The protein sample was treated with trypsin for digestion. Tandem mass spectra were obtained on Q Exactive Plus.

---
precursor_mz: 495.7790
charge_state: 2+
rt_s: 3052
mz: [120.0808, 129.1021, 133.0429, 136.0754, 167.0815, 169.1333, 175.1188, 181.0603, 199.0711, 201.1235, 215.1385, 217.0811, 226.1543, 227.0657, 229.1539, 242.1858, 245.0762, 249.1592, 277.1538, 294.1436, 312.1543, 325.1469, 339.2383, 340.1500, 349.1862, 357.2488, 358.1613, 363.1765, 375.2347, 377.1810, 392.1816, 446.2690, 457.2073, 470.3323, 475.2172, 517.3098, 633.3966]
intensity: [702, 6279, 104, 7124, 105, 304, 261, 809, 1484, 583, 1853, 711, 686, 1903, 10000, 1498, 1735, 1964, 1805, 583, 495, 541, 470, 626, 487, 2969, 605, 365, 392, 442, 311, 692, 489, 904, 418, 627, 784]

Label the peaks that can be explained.
imm Y = 136.0754, a2 = 217.0811, internal-KP = 226.1543, b2-H2O = 227.0657, y2 = 229.1539, internal-LK = 242.1858, b2 = 245.0762, internal-LY-CO = 249.1592, internal-LY = 277.1538, y3-H2O = 339.2383, b3-H2O = 340.1500, y3 = 357.2488, b3 = 358.1613, internal-DLY = 392.1816, y4 = 470.3323, y5 = 633.3966

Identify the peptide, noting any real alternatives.
1. EDLYLKPI	high, 99%

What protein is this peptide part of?
Elongation factor 2 (EEF2, P13639), residues 440 to 447.

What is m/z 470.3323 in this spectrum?
mz=470.3323; ion=y4; description=the last 4 residues (LKPI), charge 1+

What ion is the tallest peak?
Identity of m/z 229.1539: y2 - the last 2 residues (PI), charge 1+.

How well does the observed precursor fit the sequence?
m/z calculated: 495.7790. Resulting error: +0.1 ppm.